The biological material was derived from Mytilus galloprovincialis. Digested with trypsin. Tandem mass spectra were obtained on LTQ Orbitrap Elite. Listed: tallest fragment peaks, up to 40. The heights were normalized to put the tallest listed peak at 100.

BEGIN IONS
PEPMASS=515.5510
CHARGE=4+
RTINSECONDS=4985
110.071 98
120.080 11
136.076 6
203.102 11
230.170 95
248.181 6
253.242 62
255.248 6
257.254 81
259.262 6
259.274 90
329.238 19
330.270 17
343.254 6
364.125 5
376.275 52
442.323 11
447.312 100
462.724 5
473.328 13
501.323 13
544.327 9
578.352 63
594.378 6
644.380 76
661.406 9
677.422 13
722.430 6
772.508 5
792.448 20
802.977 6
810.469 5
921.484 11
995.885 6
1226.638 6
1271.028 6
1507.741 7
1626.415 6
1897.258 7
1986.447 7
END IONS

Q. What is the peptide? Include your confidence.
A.
- [+229.1629]-VISDK[+229.1629]HEDVMAK[+229.1629] 99%

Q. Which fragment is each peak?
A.
447.312,y2+
110.071,immonium H
230.170,whole tag
644.380,b4+
578.352,y3+
376.275,y1+
792.448,y5+
329.238,b1+
501.323,b5++
677.422,y4+
442.323,b2+
921.484,y6+